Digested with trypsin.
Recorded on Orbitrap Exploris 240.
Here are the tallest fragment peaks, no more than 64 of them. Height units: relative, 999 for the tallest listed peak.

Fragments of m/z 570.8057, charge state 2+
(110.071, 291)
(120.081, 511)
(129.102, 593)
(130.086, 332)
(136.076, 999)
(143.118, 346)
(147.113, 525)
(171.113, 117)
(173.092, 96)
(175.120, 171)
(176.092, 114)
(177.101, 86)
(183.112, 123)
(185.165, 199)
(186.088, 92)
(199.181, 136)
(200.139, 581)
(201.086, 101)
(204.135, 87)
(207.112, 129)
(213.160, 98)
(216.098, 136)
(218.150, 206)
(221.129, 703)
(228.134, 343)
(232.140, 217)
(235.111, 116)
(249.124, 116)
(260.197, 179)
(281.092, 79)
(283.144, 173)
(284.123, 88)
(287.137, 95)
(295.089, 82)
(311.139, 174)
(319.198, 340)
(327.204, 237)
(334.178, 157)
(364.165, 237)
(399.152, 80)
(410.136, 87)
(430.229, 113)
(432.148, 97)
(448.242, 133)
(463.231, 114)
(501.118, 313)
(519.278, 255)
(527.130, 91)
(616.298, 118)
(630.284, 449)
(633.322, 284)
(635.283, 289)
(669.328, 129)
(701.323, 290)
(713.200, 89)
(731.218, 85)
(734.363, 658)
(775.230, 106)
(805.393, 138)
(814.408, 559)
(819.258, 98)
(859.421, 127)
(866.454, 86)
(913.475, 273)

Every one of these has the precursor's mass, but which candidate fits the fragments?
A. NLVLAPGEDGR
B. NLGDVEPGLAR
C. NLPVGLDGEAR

Candidate A.

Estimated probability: 99%
Annotated peaks:
mz,ion
175.12,y1
200.14,a2
228.13,b2
232.14,y2
284.12,internal-PGE
327.20,b3
399.15,internal-PGED
448.24,y9-18^2
630.28,y6
701.32,y7
814.41,y8
913.48,y9
Probable second peptide in the scan: GIYAVGDVC(cam)GK/2 at m/z 569.78, with y1 147.11, b2 171.11, y2 204.14, b3 334.18, y3 364.17, y4 463.23, y6 635.28, y8 805.39